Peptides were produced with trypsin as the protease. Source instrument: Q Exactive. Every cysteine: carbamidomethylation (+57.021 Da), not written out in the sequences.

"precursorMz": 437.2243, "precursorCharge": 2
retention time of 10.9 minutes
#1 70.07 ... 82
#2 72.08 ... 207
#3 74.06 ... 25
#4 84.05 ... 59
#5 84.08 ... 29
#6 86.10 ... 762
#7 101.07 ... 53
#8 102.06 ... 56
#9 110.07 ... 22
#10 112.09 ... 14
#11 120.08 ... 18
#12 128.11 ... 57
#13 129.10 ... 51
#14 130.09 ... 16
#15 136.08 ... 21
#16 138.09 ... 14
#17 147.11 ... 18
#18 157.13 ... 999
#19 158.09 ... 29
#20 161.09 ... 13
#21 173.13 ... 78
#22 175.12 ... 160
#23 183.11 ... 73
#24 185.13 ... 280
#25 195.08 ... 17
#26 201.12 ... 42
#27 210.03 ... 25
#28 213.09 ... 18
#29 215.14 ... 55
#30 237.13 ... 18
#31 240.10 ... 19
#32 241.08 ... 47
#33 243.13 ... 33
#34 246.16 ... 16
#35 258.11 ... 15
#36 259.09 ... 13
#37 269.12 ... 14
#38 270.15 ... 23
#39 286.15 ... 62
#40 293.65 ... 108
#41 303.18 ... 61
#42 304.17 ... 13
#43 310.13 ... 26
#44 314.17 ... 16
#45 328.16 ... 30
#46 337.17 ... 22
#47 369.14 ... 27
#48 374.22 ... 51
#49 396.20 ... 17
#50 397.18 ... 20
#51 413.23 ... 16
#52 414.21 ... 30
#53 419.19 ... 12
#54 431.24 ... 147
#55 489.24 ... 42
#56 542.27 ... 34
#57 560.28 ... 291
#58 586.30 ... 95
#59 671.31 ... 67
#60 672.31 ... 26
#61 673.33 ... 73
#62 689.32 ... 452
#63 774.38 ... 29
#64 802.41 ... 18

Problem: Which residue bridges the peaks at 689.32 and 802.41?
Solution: The difference is 113.09, which corresponds to leucine or isoleucine (L/I), residue mass 113.08.

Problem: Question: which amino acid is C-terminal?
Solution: Arginine (R)

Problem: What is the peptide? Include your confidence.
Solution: ALEEQQR
P(correct): 0.99

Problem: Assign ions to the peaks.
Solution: imm E-H2O 84.05 | imm L/I 86.10 | imm Q 101.07 | imm E 102.06 | imm R-NH3 112.09 | a2 157.13 | y1-NH3 158.09 | y1 175.12 | b2 185.13 | int. LE-CO 215.14 | int. EQ-H2O 240.10 | int. EE-H2O 241.08 | int. LE 243.13 | int. EQ 258.11 | int. EE 259.09 | y2-NH3 286.15 | y2 303.18 | b3 314.17 | y3-H2O 413.23 | y3-NH3 414.21 | y3 431.24 | y4-H2O 542.27 | y4 560.28 | y5-H2O 671.31 | y5 689.32 | y6 802.41

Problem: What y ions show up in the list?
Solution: y1, y2, y3, y4, y5 and y6.

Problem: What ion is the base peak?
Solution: The ion a2 accounts for m/z 157.13: the first 2 residues (AL), charge 1+, minus CO.